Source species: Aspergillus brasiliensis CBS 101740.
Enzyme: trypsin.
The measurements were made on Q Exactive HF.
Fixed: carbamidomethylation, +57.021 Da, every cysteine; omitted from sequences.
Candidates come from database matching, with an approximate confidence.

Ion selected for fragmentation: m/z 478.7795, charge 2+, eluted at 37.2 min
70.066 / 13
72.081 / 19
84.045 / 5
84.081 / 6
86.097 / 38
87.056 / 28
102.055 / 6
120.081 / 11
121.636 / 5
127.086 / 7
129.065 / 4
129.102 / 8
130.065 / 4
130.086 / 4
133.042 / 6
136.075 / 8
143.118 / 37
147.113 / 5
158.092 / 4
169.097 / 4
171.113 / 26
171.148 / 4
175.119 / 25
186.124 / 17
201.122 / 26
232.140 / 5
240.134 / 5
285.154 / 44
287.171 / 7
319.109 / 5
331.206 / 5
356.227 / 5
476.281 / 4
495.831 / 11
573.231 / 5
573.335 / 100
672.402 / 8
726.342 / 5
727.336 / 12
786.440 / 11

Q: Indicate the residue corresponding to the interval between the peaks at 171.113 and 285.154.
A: Spacing 114.041 -> asparagine (N), residue mass 114.043.

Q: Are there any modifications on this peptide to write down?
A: Negative.

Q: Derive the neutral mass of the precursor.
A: It comes to 955.544 Da, via (m/z − 1.00728) × 2.

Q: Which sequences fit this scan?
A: GLNVPSTLR
Estimated confidence: very high, 98%

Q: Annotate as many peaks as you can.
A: imm. P 70.066 | imm. V 72.081 | imm. L/I 86.097 | imm. N 87.056 | a2 143.118 | y1-NH3 158.092 | b2 171.113 | y1 175.119 | b3 285.154 | y5^2 287.171 | y4 476.281 | y5 573.335 | y6 672.402 | y7 786.440

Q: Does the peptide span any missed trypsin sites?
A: The peptide contains none.

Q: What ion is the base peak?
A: m/z: 573.335 | Ion: y5 | Description: the last 5 residues (PSTLR), charge 1+

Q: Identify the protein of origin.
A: Peptidase S59 domain-containing protein (ASPBRDRAFT_178904, A0A1L9UH29), residues 992 to 1000.

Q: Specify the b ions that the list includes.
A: b2 and b3.